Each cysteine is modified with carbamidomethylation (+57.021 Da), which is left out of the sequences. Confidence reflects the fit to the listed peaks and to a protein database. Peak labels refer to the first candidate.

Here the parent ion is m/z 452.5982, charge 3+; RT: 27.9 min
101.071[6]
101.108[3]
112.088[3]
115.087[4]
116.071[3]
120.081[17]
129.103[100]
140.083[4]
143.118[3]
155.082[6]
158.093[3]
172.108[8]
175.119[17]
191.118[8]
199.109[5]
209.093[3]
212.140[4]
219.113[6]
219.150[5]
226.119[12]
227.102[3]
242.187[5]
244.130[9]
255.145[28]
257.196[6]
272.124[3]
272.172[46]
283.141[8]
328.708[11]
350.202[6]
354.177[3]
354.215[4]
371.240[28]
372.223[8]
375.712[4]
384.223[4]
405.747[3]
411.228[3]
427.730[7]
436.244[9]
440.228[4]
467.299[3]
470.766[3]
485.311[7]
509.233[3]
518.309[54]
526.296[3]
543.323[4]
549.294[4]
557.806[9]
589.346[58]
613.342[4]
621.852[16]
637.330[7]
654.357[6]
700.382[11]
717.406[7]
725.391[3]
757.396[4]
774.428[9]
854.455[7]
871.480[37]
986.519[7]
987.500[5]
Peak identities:
175.119,y1
272.172,y2
371.240,y3
518.309,y4
589.346,y5
717.406,y6
774.428,y7
871.480,y8
436.244,y8++
557.806,y10++
621.852,y11++
242.187,b2
485.311,b4
384.223,b7++
158.093,y1-NH3
255.145,y2-NH3
354.215,y3-NH3
700.382,y6-NH3
757.396,y7-NH3
854.455,y8-NH3
427.730,y8-NH3++
549.294,y10-NH3++
613.342,y11-NH3++
467.299,b4-H2O
375.712,b7-NH3++
411.228,b8-NH3++
155.082,int(PG)
191.118,int(AF-CO)
219.113,int(AF)
244.130,int(KD)
257.196,int(KK)
283.141,int(PGQ)
354.177,int(PGQA)
372.223,int(KKD)
101.071,imm(Q)
101.108,imm(K)
112.088,imm(R-NH3)
120.081,imm(F)
ID: IKKDPGQAFVPR
Conf.: secure
Chemical formula: C62H102N18O16 | Monoisotopic mass: 1354.7721 Da | Mass error: +0.5 ppm | Share of listed intensity explained: 68% | Neutral mass: 1354.773 Da | Residues whose order the peaks leave open: K3-D4

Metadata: Sample source (organism): Sus scrofa domesticus. Recorded for this sample: material: decellularized heart extracellular matrix hydrogel. Proteolysis: trypsin. The fragmentation method was HCD, and the measurements were made on Q Exactive HF.